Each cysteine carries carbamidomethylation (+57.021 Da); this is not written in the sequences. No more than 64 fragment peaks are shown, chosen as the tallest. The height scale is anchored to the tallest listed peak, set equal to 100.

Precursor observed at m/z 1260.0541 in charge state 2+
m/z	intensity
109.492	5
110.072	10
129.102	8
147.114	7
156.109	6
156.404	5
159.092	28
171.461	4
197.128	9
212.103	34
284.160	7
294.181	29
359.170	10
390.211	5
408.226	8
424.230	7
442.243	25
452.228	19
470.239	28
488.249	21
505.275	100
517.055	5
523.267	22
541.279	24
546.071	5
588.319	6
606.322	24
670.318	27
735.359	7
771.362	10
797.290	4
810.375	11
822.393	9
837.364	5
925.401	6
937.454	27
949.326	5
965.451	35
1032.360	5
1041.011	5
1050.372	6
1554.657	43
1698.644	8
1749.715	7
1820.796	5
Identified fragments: 505.275 (y4); 1554.657 (y13); 965.451 (b9); 212.103 (internal-PN); 294.181 (y2); 159.092 (W immonium); 470.239 (b4); 670.318 (b6); 937.454 (a9); 442.243 (a4); 541.279 (b5); 606.322 (y5); 523.267 (b5-H2O); 488.249 (y4-NH3); 452.228 (b4-H2O); 810.375 (b8-H2O); 771.362 (b7); 110.072 (H immonium); 359.170 (internal-PNF); 822.393 (y7); 197.128 (b2); 408.226 (y3); 129.102 (y1-H2O); 735.359 (y6); 284.160 (b3); 147.114 (y1); 588.319 (y5-H2O); 925.401 (y16 2+); 837.364 (y14-H2O 2+); 390.211 (y3-H2O)
Call: [Delta:H(2)C(2)]-LGSWAETGHPDDEFESETPNFK
How sure: fairly high
Calculated mass: 2518.0925 Da
Cleavages seen: 14 of 21
Precursor neutral mass: 2518.094 Da
Order not shown by the fragments: L1-G2, G8-H9, P10-E15

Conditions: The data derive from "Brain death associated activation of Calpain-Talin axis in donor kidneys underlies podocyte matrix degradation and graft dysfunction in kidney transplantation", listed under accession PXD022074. Biological source: Homo sapiens. Proteins were subjected to digestion with trypsin. Analysis was carried out on Q Exactive HF.